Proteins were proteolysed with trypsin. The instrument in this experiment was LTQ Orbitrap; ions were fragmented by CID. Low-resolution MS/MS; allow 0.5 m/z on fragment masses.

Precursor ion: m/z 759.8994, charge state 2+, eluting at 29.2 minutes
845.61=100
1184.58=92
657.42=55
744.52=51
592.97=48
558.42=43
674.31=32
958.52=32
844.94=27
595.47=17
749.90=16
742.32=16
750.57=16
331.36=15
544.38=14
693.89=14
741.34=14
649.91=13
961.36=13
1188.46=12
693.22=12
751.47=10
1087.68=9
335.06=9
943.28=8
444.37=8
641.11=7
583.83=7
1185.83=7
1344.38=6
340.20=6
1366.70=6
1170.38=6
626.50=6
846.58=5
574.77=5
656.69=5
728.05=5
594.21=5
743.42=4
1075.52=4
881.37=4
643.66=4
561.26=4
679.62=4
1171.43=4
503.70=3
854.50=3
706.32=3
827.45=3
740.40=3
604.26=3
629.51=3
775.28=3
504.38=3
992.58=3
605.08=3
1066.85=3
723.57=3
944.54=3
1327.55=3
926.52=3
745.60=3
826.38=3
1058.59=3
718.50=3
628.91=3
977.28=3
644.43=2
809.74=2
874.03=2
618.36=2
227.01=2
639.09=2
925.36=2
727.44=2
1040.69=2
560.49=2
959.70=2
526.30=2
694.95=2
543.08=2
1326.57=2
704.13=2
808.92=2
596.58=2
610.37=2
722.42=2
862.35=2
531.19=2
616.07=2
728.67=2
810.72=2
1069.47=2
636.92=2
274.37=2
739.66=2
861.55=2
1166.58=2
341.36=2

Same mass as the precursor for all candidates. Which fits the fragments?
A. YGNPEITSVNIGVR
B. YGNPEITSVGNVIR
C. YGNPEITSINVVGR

The peptide is YGNPEITSVNIGVR (A).

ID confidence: secure
Explained peaks: 331.36 y3; 335.06 b3; 444.37 y4; 543.08 b5-H2O; 544.38 y10^2 or b5-NH3; 558.42 y5; 561.26 b5; 592.97 y11^2; 649.91 y12^2; 657.42 y6; 674.31 b6; 727.44 y7-NH3; 744.52 y7; 745.60 y7 13C; 750.57 precursor-H2O^2; 775.28 b7; 827.45 y8-H2O; 845.61 y8; 846.58 y8 13C; 862.35 b8; 943.28 b9-H2O; 944.54 b9-NH3; 958.52 y9; 959.70 y9 13C; 961.36 b9; 1058.59 b10-NH3; 1075.52 b10; 1087.68 y10; 1166.58 y11-H2O; 1184.58 y11; 1188.46 b11